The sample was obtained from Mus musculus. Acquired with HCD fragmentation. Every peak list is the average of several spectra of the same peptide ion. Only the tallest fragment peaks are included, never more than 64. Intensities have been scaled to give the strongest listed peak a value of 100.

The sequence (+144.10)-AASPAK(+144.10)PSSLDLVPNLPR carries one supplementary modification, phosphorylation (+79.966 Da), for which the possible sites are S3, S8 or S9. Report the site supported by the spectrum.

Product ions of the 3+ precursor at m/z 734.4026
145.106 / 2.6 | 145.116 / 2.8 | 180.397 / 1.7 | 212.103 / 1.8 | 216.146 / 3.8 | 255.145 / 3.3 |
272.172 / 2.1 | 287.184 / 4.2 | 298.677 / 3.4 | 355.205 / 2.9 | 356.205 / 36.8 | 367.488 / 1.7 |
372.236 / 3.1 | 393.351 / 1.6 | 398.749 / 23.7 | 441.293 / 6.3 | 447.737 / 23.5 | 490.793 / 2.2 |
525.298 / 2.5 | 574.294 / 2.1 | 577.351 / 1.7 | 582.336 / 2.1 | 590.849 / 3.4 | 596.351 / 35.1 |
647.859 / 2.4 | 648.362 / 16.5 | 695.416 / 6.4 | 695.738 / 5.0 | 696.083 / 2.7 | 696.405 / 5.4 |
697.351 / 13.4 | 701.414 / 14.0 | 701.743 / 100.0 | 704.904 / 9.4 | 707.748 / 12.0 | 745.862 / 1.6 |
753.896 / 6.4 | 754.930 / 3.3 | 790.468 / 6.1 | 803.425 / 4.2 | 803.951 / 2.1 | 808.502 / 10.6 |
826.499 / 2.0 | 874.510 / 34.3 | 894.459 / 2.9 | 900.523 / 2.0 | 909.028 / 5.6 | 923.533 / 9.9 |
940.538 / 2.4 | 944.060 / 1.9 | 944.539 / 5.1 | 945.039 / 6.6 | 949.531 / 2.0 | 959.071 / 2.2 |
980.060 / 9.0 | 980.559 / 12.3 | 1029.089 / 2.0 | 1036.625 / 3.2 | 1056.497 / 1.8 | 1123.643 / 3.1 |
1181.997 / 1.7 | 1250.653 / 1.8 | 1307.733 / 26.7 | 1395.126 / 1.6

For b6^2+ at 447.737, y15^2+ at 874.510 and y12 at 1307.733, S3 gives a match and placement on S8 gives none. Checked against b6^2+ at 447.737, y15^2+ at 874.510 and y12 at 1307.733: S3 fits, no fit for S9. The modification is assigned to S3: (+144.10)-AAS(+79.97)PAK(+144.10)PSSLDLVPNLPR.

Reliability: firm
Interpreted peaks:
* 145.106 = cleaved tag
* 212.103 = int. PN
* 216.146 = b1
* 255.145 = y2-NH3
* 272.172 = y2
* 287.184 = b2
* 298.677 = y5^2+
* 356.205 = b3-H3PO4
* 398.749 = b6-H3PO4^2+
* 441.293 = int. PAK(+144.10)
* 447.737 = b6^2+
* 490.793 = b8-H3PO4^2+
* 574.294 = b9-H2O^2+
* 590.849 = b10-H3PO4^2+
* 596.351 = y5
* 648.362 = b11-H3PO4^2+
* 695.416 = y6
* 697.351 = b11^2+
* 701.743 = prec-H3PO4^3+
* 704.904 = b12-H3PO4^2+
* 753.896 = b12^2+
* 790.468 = y13^2+
* 803.425 = b13^2+
* 808.502 = y7
* 874.510 = y15^2+
* 894.459 = b6
* 909.028 = y16-H3PO4^2+
* 923.533 = y8
* 944.539 = y17-H3PO4^2+
* 945.039 = y17-H3PO4^2+ isotope
* 1036.625 = y9
* 1123.643 = y10
* 1307.733 = y12